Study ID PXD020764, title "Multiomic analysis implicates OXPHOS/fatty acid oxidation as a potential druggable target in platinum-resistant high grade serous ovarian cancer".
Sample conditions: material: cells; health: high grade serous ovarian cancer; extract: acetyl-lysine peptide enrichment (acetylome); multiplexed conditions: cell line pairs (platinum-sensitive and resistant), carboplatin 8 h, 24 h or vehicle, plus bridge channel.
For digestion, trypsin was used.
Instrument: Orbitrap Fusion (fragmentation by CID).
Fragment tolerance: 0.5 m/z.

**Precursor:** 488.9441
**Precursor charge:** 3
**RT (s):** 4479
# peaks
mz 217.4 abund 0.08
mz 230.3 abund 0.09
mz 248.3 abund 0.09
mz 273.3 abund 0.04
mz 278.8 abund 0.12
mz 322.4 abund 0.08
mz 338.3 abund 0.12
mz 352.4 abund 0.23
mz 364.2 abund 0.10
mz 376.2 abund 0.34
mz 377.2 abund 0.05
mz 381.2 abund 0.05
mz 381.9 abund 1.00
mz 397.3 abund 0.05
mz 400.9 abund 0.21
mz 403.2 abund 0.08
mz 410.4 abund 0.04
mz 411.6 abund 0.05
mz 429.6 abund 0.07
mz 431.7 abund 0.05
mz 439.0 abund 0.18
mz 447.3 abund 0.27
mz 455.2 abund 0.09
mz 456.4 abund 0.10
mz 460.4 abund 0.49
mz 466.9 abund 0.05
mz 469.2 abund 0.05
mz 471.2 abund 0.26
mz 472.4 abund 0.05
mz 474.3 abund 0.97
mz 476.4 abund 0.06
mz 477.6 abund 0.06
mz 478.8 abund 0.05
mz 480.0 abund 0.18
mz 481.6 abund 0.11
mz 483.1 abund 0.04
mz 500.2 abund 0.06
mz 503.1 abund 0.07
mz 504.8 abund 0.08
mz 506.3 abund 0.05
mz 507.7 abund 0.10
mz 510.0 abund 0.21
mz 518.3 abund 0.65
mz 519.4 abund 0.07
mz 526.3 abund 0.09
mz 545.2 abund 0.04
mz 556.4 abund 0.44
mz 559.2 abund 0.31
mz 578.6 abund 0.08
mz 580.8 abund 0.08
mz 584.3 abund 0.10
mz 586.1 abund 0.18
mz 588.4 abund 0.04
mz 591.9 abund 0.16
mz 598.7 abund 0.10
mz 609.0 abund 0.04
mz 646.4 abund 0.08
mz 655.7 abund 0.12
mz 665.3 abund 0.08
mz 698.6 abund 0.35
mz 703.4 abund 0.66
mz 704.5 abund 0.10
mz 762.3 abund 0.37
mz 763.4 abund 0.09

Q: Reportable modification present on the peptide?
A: Yes. The peptide carries the following: a TMT 6/10/11-plex tag on the N-terminus and acetylation on K3.

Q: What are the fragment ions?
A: {"278.8": "b3^2+", "352.4": "b4^2+", "376.2": "y3", "377.2": "y3 M+1", "381.9": "y7^2+", "400.9": "b5^2+", "447.3": "y4", "455.2": "y8^2+", "474.3": "b6^2+", "510.0": "b7^2+", "518.3": "y5", "519.4": "y5 M+1", "545.2": "b8^2+", "556.4": "b3", "665.3": "y6", "703.4": "b4", "704.5": "b4 M+1", "762.3": "y7", "763.4": "y7 M+1"}

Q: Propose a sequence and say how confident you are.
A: [+229.1629]-VGK[+42.0106]FPFAANSR (confident)

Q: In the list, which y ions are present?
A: y3, y4, y5, y6, y7 and y8.